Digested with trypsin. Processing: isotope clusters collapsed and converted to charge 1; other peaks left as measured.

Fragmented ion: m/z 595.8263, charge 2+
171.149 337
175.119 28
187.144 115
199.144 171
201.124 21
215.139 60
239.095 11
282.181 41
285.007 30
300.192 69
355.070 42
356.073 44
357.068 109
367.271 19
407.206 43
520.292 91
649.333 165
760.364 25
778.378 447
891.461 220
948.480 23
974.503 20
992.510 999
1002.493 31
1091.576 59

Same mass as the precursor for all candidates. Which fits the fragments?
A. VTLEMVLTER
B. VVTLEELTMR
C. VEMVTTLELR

Pick B, VVTLEELTMR.

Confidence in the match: 0.99
Peak identities:
- a2, 171.149
- y1, 175.119
- internal TL-CO, 187.144
- b2, 199.144
- internal VT, 201.124
- internal TL, 215.139
- b3-H2O, 282.181
- b3, 300.192
- y3, 407.206
- y4, 520.292
- y5, 649.333
- y6-H2O, 760.364
- y6, 778.378
- y7, 891.461
- y8-H2O, 974.503
- y8, 992.510
- y9, 1091.576